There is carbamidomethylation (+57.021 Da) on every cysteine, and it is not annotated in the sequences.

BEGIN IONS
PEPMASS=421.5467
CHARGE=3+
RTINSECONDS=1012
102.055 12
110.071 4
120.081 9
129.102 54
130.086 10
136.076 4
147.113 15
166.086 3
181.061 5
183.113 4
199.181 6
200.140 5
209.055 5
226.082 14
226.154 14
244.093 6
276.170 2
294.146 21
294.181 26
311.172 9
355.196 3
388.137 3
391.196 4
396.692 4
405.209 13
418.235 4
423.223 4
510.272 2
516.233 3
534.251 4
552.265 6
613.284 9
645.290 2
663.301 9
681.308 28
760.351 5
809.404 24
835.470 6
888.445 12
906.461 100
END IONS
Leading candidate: ENIPKEEEFK
Confidence in the match: very high, 99%
PTMs: none
Theoretical neutral mass: 1261.6190 Da
Mass error: -0.6 ppm
Intensity explained: 83%
Bonds covered: 8 of 9
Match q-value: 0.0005
Protein: PWWP domain-containing protein (SMACR_04341, A0A8S9A1I4)
Protein's organism: Sordaria macrospora
Measured neutral mass: 1261.618 Da
Explained peaks: {"102.055": "a1", "120.081": "F immonium", "129.102": "y1-18", "130.086": "y1-17", "147.113": "y1", "226.082": "b2-18", "226.154": "int. PK", "244.093": "b2", "276.170": "y2-18", "294.181": "y2", "355.196": "int. PKE", "388.137": "int. EEE", "396.692": "y6-17(2+)", "405.209": "y6(2+)", "423.223": "y3", "510.272": "y8(2+)", "516.233": "int. KEEE", "534.251": "y4-18", "552.265": "y4", "613.284": "int. PKEEE", "663.301": "y5-18", "681.308": "y5", "760.351": "int. PKEEEF", "809.404": "y6", "888.445": "y7-18", "906.461": "y7"}

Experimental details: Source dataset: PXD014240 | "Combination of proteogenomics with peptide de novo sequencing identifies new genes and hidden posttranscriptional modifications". Species: Sordaria macrospora. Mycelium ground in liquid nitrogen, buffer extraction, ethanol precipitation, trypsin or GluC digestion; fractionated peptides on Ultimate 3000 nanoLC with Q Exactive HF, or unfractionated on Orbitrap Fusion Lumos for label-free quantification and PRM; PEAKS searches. Recorded for this sample: strain: R19027 (wild type); genotype: wild type; genome: PRJNA391581; material: mycelium; time: 7 days; medium: BMM liquid medium; method: trypsin digestion, pH 8. The protein sample was treated with trypsin for digestion.